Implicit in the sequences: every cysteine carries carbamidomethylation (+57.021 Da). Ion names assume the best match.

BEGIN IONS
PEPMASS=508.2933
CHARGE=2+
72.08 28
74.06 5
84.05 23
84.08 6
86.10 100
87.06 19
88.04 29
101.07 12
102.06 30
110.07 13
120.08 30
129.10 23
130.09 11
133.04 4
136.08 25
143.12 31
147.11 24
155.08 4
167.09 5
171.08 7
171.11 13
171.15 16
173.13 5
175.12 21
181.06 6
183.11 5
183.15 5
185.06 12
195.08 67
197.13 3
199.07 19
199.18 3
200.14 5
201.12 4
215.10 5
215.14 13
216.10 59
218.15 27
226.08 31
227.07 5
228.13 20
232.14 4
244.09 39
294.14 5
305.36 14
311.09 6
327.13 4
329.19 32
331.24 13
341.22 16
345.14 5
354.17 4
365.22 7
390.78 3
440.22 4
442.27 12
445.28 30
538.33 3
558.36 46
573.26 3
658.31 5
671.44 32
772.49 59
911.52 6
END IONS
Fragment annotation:
- imm. T, 74.06
- imm. E-18, 84.05
- imm. K-17, 84.08
- imm. L/I, 86.10
- a1, 87.06
- imm. E, 102.06
- y1-18, 129.10
- y1-17, 130.09
- y1, 147.11
- TL-18 internal, 197.13
- y2-18, 200.14
- y2-17, 201.12
- TL internal, 215.14
- a2, 216.10
- y2, 218.15
- b2-18, 226.08
- b2-17, 227.07
- LN internal, 228.13
- b2, 244.09
- b3-18, 327.13
- y3, 331.24
- LLN internal, 341.22
- b3, 345.14
- b4-18, 440.22
- y8-18(2+), 442.27
- y4, 445.28
- y5, 558.36
- y6, 671.44
- y7, 772.49
Assignment: NETLLNIAK 0.99
Mass error: +1.1 ppm
Share of listed intensity explained: 59%
Bonds covered: 7 of 8
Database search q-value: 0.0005
Measured neutral mass: 1014.572 Da
Order taken from the database: N1-E2

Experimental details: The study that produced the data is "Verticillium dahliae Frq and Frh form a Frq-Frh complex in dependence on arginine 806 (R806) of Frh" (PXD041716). Organism(s): Verticillium dahliae JR2. Experimental condition: strain: JR2; material: mycelium; medium: simulated xylem medium; time: 2 days; extract: GFP pull-down eluate. Peptides were produced with trypsin as the protease. Tandem mass spectra were obtained on Q Exactive HF. The software merged each recognised isotope cluster into one peak at charge 1.